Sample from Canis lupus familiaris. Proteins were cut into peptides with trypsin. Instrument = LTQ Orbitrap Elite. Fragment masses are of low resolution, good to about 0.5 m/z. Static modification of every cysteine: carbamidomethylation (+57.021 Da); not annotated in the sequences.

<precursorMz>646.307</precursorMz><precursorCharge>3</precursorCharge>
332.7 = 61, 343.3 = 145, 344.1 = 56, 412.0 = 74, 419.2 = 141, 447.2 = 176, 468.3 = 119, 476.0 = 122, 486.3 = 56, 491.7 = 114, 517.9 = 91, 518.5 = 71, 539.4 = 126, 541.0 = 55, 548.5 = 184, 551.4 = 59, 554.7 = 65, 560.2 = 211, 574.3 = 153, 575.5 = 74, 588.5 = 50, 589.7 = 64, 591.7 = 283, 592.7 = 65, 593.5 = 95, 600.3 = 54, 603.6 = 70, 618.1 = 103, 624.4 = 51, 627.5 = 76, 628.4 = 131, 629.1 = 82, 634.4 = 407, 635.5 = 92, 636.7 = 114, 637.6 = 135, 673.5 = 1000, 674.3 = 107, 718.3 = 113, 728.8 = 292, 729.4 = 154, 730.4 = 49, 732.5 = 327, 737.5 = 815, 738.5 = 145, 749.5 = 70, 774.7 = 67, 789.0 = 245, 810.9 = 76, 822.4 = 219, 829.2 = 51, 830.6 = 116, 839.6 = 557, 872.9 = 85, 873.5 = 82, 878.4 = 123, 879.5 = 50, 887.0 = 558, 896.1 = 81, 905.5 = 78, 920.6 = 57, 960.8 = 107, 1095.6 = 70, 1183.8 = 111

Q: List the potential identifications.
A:
1. QMGFQYSCINDHLPVK	99%

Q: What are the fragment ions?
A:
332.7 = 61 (none), 343.3 = 145 (y3), 344.1 = 56 (none), 412.0 = 74 (y7++), 419.2 = 141 (none), 447.2 = 176 (b4-NH3), 468.3 = 119 (y8++), 476.0 = 122 (none), 486.3 = 56 (none), 491.7 = 114 (none), 517.9 = 91 (none), 518.5 = 71 (none), 539.4 = 126 (y9-H2O++), 541.0 = 55 (none), 548.5 = 184 (y9++), 551.4 = 59 (none), 554.7 = 65 (none), 560.2 = 211 (y14+++), 574.3 = 153 (b5-H2O), 575.5 = 74 (b5-H2O M+1), 588.5 = 50 (none), 589.7 = 64 (none), 591.7 = 283 (y10++), 592.7 = 65 (none), 593.5 = 95 (y5), 600.3 = 54 (none), 603.6 = 70 (none), 618.1 = 103 (none), 624.4 = 51 (none), 627.5 = 76 (none), 628.4 = 131 (none), 629.1 = 82 (none), 634.4 = 407 (none), 635.5 = 92 (none), 636.7 = 114 (none), 637.6 = 135 (none), 673.5 = 1000 (y11++), 674.3 = 107 (none), 718.3 = 113 (none), 728.8 = 292 (none), 729.4 = 154 (none), 730.4 = 49 (none), 732.5 = 327 (b12-H2O++), 737.5 = 815 (y12++), 738.5 = 145 (none), 749.5 = 70 (none), 774.7 = 67 (none), 789.0 = 245 (b13-H2O++), 810.9 = 76 (y13++), 822.4 = 219 (y7), 829.2 = 51 (none), 830.6 = 116 (none), 839.6 = 557 (y14++), 872.9 = 85 (none), 873.5 = 82 (none), 878.4 = 123 (none), 879.5 = 50 (none), 887.0 = 558 (b15-H2O++), 896.1 = 81 (b15++ or y15-H2O++), 905.5 = 78 (none), 920.6 = 57 (none), 960.8 = 107 (none), 1095.6 = 70 (y9), 1183.8 = 111 (none)